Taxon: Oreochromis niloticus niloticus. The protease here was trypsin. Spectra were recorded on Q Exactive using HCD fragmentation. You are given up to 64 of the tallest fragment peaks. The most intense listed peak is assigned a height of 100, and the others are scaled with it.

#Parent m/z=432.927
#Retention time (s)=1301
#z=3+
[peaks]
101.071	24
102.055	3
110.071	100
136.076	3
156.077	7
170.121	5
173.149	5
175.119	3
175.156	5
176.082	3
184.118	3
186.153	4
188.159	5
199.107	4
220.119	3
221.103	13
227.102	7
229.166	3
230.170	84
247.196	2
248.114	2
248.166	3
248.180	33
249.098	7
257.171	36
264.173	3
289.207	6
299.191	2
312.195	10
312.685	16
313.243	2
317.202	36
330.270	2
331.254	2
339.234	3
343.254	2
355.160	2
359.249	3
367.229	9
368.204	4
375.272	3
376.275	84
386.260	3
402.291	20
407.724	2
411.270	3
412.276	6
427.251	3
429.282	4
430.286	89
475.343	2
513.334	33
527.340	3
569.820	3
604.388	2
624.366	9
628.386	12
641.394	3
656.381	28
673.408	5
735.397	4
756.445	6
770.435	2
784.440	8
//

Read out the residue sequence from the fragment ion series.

The precursor's neutral mass is 1295.759 Da, given m/z 432.927 and charge 3+.

y fragments, read from the C-terminus, starting with one water and one proton (19.018):
y1 376.275: +357.257 = K(+229.16)
y2 513.334: +137.059 = H
y3 641.394: +128.060 = Q
y4 770.435: +129.041 = E
Step from the final y ion to the whole peptide (MH+): 526.33 = a gap, not read here

b series from the N-terminal end, starting value H+ (1.007):
b1 317.202: +316.195 = S with the terminal +229.16
b2 430.286: +113.084 = L/I
b3 527.340: +97.054 = P
b4 656.381: +129.041 = E
b5 784.440: +128.059 = Q
(MH+ - H2O) less the final b ion: 494.32 = maybe H + K(+229.16); order not shown

Matched to [+229.1629]-SLPEQHK[+229.1629], 1295.760 Da calc. Caveat: nothing in these steps tells L from I.

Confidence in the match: 0.99
Ion assignments: 376.28 -> y1; 513.33 -> y2; 257.17 -> y2^2; 641.39 -> y3; 770.44 -> y4; 317.20 -> b1; 430.29 -> b2; 527.34 -> b3; 656.38 -> b4; 784.44 -> b5; 359.25 -> y1-17; 624.37 -> y3-17; 312.69 -> y3-17^2; 412.28 -> b2-18; 289.21 -> a1; 402.29 -> a2; 628.39 -> a4; 756.45 -> a5; 427.25 -> p-17^3; 199.11 -> int. PE-28; 227.10 -> int. PE; 355.16 -> int. PEQ; 101.07 -> Imm-Q; 102.06 -> Imm-E; 110.07 -> Imm-H; 230.17 -> cleaved tag